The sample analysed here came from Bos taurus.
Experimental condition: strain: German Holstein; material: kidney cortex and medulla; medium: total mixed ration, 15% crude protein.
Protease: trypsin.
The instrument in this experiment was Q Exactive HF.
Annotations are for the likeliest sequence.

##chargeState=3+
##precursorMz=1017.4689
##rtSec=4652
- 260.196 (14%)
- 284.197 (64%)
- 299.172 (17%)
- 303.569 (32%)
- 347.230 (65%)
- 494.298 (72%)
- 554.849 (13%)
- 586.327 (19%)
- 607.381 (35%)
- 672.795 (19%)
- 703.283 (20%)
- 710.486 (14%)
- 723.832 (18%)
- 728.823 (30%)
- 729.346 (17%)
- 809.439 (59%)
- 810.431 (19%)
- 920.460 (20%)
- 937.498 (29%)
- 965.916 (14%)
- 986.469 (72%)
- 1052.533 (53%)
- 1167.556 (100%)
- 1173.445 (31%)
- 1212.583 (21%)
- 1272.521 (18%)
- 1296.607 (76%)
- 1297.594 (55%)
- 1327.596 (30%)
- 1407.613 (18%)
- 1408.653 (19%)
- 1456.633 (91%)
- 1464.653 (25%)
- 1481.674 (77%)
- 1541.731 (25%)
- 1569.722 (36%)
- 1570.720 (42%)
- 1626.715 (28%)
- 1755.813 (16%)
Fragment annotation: y2 +IK (260.196); y3 +S (347.230); y4 +F (494.298); y5 +I (607.381); y7 +SD (809.439); y8 +Q (937.498); y9 +D (1052.533); y10 +D (1167.556); y11 +E (1296.607); y13 +GQ (1481.674); b3 +ALV (284.197); b8 (986.469); b10 +PE (1212.583); b11 +D (1327.596); b12 +E (1456.633); b12++ (728.823); b13 +I (1569.722); y12-NH3 (1407.613); y13-NH3 (1464.653); a13 (1541.731); int(IGQ) (299.172); b13 13C (1570.720)
Candidate sequences:
- ALVLDC(+71.04)HYPEDEIGQEDDQSDIFSIK (prob. 0.99)
Monoisotopic mass: 3049.3863 Da
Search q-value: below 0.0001